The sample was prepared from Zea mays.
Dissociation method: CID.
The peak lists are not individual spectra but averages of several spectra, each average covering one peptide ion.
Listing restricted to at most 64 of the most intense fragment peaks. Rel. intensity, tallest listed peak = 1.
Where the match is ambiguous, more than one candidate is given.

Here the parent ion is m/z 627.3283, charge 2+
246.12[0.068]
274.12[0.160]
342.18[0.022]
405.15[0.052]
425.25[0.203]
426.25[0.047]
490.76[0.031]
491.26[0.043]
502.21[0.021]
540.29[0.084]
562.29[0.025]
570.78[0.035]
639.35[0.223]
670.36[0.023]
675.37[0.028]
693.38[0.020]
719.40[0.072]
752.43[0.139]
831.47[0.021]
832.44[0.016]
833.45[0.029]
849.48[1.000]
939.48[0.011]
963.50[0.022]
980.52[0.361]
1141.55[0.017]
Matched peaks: 425.25 [y3], 540.29 [y4], 639.35 [y5], 752.43 [y6], 849.48 [y7], 980.52 [y8], 490.76 [y8++], 570.78 [y9++], 274.12 [b2], 405.15 [b3], 502.21 [b4], 831.47 [y7-H2O], 832.44 [y7-NH3], 963.50 [y8-NH3], 246.12 [a2], 342.18 [int(MPI)], 562.29 [int(PIVDH)], 675.37 [int(PIVDHI)], 426.25 [y3 M+1]
Ranked matches:
1. LC[Carbamidomethyl]MPIVDHIR [99%]
Molecular formula: C54H92N16O14S2; Monoisotopic mass: 1252.6420 Da; Matched intensity: 92%; Backbone bonds with an ion: 7 of 9; From protein: 15-cis-phytoene desaturase, chloroplastic/chromoplastic (PDS1, P49086); Stretches of unproven order: H8-R10